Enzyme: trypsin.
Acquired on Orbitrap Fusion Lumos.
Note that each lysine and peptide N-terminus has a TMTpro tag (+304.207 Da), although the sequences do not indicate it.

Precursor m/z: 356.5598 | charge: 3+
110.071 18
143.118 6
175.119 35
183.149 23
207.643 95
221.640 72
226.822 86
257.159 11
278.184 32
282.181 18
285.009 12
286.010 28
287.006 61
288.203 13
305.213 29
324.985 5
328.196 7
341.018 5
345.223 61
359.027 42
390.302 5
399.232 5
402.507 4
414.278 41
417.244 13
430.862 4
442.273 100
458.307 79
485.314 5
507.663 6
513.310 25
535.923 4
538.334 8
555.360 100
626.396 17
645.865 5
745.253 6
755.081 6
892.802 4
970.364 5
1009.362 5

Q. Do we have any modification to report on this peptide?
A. No, none.

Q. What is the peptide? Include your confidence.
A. HAPLAVR, probability 99%

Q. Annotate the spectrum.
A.
b1	442.27
y5	555.36
y4	458.31
b1^2	221.64
y3	345.22
a1	414.28
y1	175.12
y5^2	278.18
cleaved tag	305.21
b2	513.31
internal APL	282.18
imm H	110.07
y6	626.40
b2^2	257.16
y5-17	538.33
y3-17	328.20
a2	485.31

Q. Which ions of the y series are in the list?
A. y1, y3, y4, y5 and y6.

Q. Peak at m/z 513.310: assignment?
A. You are looking at b2 at m/z 513.310, which corresponds to the first 2 residues (HA), charge 1+.

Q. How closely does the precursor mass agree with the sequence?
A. We calculate m/z 356.5597, so the error is +0.3 ppm.

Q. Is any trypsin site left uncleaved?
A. No missed cleavages.